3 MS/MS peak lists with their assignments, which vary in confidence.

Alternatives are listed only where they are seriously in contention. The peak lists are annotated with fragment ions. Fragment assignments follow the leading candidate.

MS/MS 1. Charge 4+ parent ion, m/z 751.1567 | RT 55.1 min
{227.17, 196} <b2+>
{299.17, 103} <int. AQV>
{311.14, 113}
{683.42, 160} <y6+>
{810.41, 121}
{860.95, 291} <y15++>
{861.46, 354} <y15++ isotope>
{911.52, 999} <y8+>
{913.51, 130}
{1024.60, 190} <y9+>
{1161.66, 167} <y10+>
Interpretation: LLEAQVATGGIIDPTSHHHLPMPVAIQR
Certainty: 60%
Alternatives: nothing close
Precursor neutral mass: 3000.598 Da

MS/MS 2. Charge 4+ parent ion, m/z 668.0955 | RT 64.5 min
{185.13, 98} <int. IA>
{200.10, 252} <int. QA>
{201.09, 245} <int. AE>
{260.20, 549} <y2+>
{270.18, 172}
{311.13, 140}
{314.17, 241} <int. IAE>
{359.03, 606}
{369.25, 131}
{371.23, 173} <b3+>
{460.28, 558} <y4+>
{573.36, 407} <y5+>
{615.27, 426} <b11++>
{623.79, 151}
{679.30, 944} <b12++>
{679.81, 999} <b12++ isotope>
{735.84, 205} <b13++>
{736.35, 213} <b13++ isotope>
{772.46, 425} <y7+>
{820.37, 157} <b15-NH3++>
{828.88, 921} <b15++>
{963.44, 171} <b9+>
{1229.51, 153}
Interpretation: KLEGDASDFHEQIADLQAQIAELK
Certainty: 90%
Alternatives: nothing close
Molecular formula: C116H185N31O41 | Bonds covered: 10 of 23 | Precursor neutral mass: 2668.353 Da

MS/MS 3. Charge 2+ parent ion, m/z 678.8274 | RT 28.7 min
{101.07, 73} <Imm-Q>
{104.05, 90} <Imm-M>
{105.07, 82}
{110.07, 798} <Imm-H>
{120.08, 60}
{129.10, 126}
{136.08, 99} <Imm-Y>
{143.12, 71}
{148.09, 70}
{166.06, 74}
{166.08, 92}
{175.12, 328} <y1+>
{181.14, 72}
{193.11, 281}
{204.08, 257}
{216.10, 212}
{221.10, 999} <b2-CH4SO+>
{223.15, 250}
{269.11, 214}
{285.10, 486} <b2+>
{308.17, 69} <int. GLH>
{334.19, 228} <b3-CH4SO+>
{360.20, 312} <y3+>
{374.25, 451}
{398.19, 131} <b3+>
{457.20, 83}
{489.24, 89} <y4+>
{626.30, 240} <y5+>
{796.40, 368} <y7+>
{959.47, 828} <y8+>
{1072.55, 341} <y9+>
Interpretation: M[Oxidation]HLYGLHEGQR
Certainty: 99%
Alternatives: nothing close
Molecular formula: C58H89N19O17S | Bonds covered: 7 of 10 | Precursor neutral mass: 1355.640 Da

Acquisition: Sampled organism(s): Homo sapiens. The study examines how intrinsic aging and photoaging change the proteomic composition of the human dermal extracellular matrix. Skin from six donors in two groups (likely young and aged) was sampled at the hip, the inner arm (sun-protected) and the forearm (sun-exposed). Each sample was split into sequential cellular, soluble ECM and insoluble ECM fractions, which were analysed separately. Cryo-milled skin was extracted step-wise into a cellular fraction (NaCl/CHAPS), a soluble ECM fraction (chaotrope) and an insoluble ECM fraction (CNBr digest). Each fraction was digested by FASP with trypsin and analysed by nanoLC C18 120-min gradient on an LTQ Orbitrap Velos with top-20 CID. Digestion: trypsin. MS instrument: LTQ Orbitrap Velos.